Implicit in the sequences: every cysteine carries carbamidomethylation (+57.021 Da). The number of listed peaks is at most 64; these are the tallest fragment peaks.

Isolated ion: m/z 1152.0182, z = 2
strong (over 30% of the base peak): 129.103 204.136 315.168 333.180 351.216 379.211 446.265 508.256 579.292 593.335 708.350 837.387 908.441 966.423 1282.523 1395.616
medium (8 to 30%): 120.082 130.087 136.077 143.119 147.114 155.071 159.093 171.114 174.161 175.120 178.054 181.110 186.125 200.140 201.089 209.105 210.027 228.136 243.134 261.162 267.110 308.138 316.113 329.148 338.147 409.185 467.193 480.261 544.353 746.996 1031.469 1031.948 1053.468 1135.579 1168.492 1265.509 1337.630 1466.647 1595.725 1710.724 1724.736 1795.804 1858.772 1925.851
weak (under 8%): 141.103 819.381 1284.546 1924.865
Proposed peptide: VAAHEAEEESDNIAEDFLEGK (prob. 99%)
Elemental formula: C97H147N25O40
Theoretical neutral mass: 2302.0237 Da
Precursor mass error: -0.8 ppm
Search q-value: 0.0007
Measured neutral mass: 2302.022 Da
Stretches of unproven order: V1-A2, E15-D16
Matched peaks:
147.114	y1
204.136	y2
333.180	y3
446.265	y4
593.335	y5
908.441	y8
1135.579	y10
1337.630	y12
1595.725	y14
1795.804	y16
1924.865	y17
1031.469	y18^2
171.114	b2
379.211	b4
508.256	b5
579.292	b6
837.387	b8
966.423	b9
1053.468	b10
1168.492	b11
1282.523	b12
1395.616	b13
1466.647	b14
1710.724	b16
129.103	y1-H2O
130.087	y1-NH3
186.125	y2-H2O
315.168	y3-H2O
819.381	b8-H2O
1265.509	b12-NH3
143.119	a2
351.216	a4
480.261	a5
181.110	int(AH-CO)
200.140	int(NI-CO)
201.089	int(EA)
209.105	int(AH)
228.136	int(NI)
243.134	int(LE)
261.162	int(FL)
267.110	int(HE)
338.147	int(AHE)
409.185	int(AAHE)
467.193	int(HEAE)
120.082	imm F

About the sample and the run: The sample material stems from Homo sapiens. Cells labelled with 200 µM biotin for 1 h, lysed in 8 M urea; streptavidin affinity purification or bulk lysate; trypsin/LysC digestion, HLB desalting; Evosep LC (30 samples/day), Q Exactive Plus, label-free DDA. Recorded for this sample: strain: Jurkat clone E6-1; material: cells; medium: RPMI-1640 with 10% FBS. Digested with trypsin. The software merged each recognised isotope cluster into one peak at charge 1.